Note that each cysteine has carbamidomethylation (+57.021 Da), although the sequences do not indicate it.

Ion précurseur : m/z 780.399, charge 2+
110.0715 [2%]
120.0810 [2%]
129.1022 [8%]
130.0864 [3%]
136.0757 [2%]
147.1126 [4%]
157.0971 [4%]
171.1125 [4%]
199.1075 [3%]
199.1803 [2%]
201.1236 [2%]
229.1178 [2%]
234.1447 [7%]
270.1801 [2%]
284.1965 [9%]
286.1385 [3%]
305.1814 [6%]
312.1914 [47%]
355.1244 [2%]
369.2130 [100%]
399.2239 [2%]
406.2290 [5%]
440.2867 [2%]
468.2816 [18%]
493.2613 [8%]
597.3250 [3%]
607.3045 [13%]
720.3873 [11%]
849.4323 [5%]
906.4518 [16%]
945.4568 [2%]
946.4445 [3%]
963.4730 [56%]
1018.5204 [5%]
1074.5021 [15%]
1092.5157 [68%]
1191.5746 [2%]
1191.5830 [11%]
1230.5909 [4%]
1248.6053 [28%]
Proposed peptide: [Formyl]-GILGVEGGELNSTASK
Posterior probability: 85%
Bonds covered: 14 of 15 | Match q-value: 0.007 | Measured neutral mass: 1558.783 Da
Peaks accounted for:
- y1 +K, 147.1126
- y2 +S, 234.1447
- y3 +A, 305.1814
- y4 +T, 406.2290
- y5 +S, 493.2613
- y6 +N, 607.3045
- y7 +L, 720.3873
- y8 +E, 849.4323
- y9 +G, 906.4518
- y10 +G, 963.4730
- y11 +E, 1092.5157
- y12 +V, 1191.5830
- y13 +G, 1248.6053
- b2 +[Formyl]-GI, 199.1075
- b3 +L, 312.1914
- b4 +G, 369.2130
- b5 +V, 468.2816
- b6 +E, 597.3250
- y1-H2O, 129.1022
- y1-NH3, 130.0864
- y10-H2O, 945.4568
- y10-NH3, 946.4445
- y11-H2O, 1074.5021
- y13-H2O, 1230.5909
- a2, 171.1125
- a3, 284.1965
- a5, 440.2867
- int(GV), 157.0971
- int(VE-CO), 201.1236
- int(VE), 229.1178
- int(LGV), 270.1801
- int(GVE), 286.1385
- int(LGVE), 399.2239

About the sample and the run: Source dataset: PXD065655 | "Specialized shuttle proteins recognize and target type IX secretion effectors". Sample from Flavobacterium johnsoniae. Sample details: strain: CJ1827 (streptomycin-resistant derivative of ATCC 17061); material: cell lysate; medium: Casitone Yeast Extract (CYE); extract: anti-GFP co-immunoprecipitation after DSSO cross-linking. Digestion enzyme: trypsin. Instrument used: Q Exactive Plus. These are deconvoluted peaks, so an ion of higher charge, the precursor included, can appear at its 1+ m/z.